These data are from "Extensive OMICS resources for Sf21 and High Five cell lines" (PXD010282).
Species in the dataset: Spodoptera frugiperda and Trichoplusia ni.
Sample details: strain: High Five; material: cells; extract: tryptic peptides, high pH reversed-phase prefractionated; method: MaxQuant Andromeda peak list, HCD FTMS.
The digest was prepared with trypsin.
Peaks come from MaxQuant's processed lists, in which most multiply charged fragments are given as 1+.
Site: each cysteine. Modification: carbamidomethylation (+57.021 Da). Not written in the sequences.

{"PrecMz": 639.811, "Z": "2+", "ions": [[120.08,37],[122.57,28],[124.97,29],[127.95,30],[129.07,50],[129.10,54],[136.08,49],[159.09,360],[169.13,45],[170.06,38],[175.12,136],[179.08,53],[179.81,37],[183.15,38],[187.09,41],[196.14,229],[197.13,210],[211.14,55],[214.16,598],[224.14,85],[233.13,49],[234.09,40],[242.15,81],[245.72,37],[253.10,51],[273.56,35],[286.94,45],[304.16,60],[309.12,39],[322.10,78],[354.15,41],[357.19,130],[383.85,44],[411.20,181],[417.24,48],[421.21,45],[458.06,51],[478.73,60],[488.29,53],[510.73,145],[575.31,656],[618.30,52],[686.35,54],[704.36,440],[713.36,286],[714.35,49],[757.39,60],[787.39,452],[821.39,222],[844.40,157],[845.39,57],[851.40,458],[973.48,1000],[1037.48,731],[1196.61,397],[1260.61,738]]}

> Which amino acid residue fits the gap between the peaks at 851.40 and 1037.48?
A gap of 186.08 fits tryptophan (W), residue mass 186.08.

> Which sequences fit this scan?
QIWM[Oxidation]ESALER
Chance of being right: 99%

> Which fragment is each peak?
159.09 Imm-W | 175.12 y_1 | 214.16 a_2 | 224.14 b_2-H2O | 242.15 b_2 | 304.16 y_2 | 411.20 b_3-NH3 | 417.24 y_3 | 488.29 y_4 | 510.73 y_8-NH3^2 | 575.31 y_5 | 686.35 y_6-H2O | 704.36 y_6 | 851.40 y_7 | 973.48 y_8-CH4SO | 1037.48 y_8